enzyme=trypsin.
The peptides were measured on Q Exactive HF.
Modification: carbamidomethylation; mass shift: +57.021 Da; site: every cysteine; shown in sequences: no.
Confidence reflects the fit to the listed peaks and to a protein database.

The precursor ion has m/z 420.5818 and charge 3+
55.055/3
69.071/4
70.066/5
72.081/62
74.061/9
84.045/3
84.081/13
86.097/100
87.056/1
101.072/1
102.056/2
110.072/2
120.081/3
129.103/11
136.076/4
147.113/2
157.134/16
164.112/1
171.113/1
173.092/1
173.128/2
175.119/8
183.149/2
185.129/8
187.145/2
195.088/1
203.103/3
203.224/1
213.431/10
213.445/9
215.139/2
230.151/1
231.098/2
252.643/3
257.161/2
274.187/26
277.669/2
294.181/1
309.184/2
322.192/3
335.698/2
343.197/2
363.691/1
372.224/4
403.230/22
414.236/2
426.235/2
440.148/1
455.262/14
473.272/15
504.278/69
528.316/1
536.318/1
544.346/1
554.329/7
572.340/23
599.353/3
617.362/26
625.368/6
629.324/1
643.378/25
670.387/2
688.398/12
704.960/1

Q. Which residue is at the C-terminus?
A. Arginine, R.

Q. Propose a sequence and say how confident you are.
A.
  KTAATVAITEVR (prob. 0.99)

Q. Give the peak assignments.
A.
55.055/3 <n/a>
69.071/4 <n/a>
70.066/5 <n/a>
72.081/62 <Imm-V>
74.061/9 <Imm-T>
84.045/3 <Imm-E-H2O>
84.081/13 <Imm-K-NH3>
86.097/100 <Imm-L/I>
87.056/1 <n/a>
101.072/1 <n/a>
102.056/2 <Imm-E>
110.072/2 <n/a>
120.081/3 <n/a>
129.103/11 <n/a>
136.076/4 <n/a>
147.113/2 <n/a>
157.134/16 <int(AI-CO)>
164.112/1 <n/a>
171.113/1 <int(VA)>
173.092/1 <int(TA)>
173.128/2 <n/a>
175.119/8 <y_1>
183.149/2 <n/a>
185.129/8 <int(AI)>
187.145/2 <int(IT-CO)>
195.088/1 <n/a>
203.103/3 <int(TE-CO)>
203.224/1 <n/a>
213.431/10 <n/a>
213.445/9 <n/a>
215.139/2 <int(IT)>
230.151/1 <b_2>
231.098/2 <int(TE)>
252.643/3 <y_4++>
257.161/2 <y_2-NH3>
274.187/26 <y_2>
277.669/2 <b_6-H2O++>
294.181/1 <n/a>
309.184/2 <y_5++>
322.192/3 <b_7++>
335.698/2 <y_6-H2O++>
343.197/2 <int(AATV)>
363.691/1 <n/a>
372.224/4 <b_4>
403.230/22 <y_3>
414.236/2 <n/a>
426.235/2 <n/a>
440.148/1 <n/a>
455.262/14 <b_5-H2O>
473.272/15 <b_5>
504.278/69 <y_4>
528.316/1 <n/a>
536.318/1 <n/a>
544.346/1 <a_6>
554.329/7 <b_6-H2O>
572.340/23 <b_6>
599.353/3 <y_5-H2O>
617.362/26 <y_5>
625.368/6 <b_7-H2O>
629.324/1 <n/a>
643.378/25 <b_7>
670.387/2 <y_6-H2O>
688.398/12 <y_6>
704.960/1 <n/a>

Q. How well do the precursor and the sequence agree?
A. The computed m/z is 420.5821; the error is therefore -0.7 ppm.